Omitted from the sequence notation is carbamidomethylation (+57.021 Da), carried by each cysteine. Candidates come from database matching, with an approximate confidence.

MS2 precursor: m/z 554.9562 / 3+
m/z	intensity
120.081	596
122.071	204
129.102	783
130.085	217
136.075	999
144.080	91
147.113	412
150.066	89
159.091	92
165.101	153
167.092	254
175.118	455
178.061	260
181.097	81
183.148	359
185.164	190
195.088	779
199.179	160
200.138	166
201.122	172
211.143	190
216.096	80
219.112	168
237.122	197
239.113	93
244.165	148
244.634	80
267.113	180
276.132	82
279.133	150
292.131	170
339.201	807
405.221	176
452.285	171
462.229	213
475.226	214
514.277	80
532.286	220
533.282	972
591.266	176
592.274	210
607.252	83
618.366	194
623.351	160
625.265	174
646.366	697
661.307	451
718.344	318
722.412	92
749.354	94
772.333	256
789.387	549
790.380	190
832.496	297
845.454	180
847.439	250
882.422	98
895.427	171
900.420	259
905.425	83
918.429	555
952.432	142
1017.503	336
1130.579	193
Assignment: GHPIQIVEAGEHTFK, near certain, 99%
Chemical formula: C75H115N21O22
Share of listed intensity explained: 49%
Bonds covered: 9 of 14
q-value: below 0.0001
From protein: ATL (MEDL_2902, A0A8S3PUR0)
Observed mass: 1661.847 Da
Order not fixed by the main ion series: G1-H2, P3-I4, G10-E11, H12-F14
Assigned peaks: 120.08 (immonium F), 129.10 (y1-H2O), 130.09 (y1-NH3), 147.11 (y1), 167.09 (a2), 195.09 (b2), 339.20 (int. PIQ), 405.22 (b4), 452.29 (int. PIQI), 514.28 (y4-H2O), 532.29 (y4), 533.28 (b5), 646.37 (b6), 718.34 (y6), 789.39 (y7), 900.42 (y8-H2O), 918.43 (y8), 1017.50 (y9), 1130.58 (y10)

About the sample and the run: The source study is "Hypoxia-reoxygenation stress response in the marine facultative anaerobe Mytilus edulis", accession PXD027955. Organism(s): Mytilus edulis. Experimental condition: material: digestive gland mitochondria; extract: phosphoprotein enrichment; treatment: normoxic control. Digest: trypsin. Acquisition instrument: Q Exactive.